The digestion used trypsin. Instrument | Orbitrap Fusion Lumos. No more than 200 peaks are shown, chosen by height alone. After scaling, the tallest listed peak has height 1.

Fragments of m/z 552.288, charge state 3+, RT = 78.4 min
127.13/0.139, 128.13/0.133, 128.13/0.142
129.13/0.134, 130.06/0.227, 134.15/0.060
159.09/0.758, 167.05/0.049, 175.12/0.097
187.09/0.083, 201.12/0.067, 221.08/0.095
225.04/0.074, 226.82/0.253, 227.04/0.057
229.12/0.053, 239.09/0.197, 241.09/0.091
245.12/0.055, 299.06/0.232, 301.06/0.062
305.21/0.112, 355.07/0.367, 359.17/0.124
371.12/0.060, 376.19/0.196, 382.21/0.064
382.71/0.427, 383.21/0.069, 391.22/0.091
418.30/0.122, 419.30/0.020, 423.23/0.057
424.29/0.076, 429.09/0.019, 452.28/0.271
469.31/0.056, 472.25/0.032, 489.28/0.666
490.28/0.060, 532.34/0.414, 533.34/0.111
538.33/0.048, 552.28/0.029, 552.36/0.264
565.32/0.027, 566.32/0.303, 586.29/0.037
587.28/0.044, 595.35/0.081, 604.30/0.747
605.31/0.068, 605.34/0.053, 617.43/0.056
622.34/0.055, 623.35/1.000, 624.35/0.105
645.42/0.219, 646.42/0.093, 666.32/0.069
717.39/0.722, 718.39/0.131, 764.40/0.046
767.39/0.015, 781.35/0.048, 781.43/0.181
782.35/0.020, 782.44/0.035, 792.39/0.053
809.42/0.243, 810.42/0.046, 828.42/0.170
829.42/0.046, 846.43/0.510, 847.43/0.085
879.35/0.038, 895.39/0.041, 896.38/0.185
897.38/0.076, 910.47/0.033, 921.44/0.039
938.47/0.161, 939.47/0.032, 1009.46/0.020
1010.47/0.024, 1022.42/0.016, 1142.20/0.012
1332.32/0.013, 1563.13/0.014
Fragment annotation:
ion	m/z
y1 +R	175.12
y3 +NS	376.19
y4 +I	489.28
y5 +D	604.30
y6 +L	717.39
y7 +E	846.43
b1 +(tmtpro)-F	452.28
b2 +N	566.32
b3 +G	623.35
b4 +W	809.42
b5 +E	938.47
y2-NH3	245.12
y3-NH3	359.17
y4-NH3	472.25
y5-H2O	586.29
y5-NH3	587.28
y7-H2O	828.42
b3-H2O	605.34
b4-NH3	792.39
b5-NH3	921.44
a1	424.29
a2	538.33
a3	595.35
a4	781.43
a5	910.47
parent(3+)	552.28
int. LD-CO	201.12
int. LD	229.12
imm W	159.09
tag ion	305.21
reporter ion	127.13
reporter ion	128.13
reporter ion	128.13
reporter ion	129.13
reporter ion	134.15
y4+i	490.28
y5+i	605.31
b3+i	624.35
y6+i	718.39
a4+i	782.44
b4+i	810.42
y7-H2O+i	829.42
y7+i	847.43
b5+i	939.47
First choice: (tmtpro)-FNGWELDINSR (99%)
Elemental formula: C68[13C]7H112N18[15N]2O22; Monoisotopic mass: 1653.8436 Da; Matched intensity: 64%; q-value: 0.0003; Measured neutral mass: 1653.842 Da; Residues the ladder does not order: N9-S10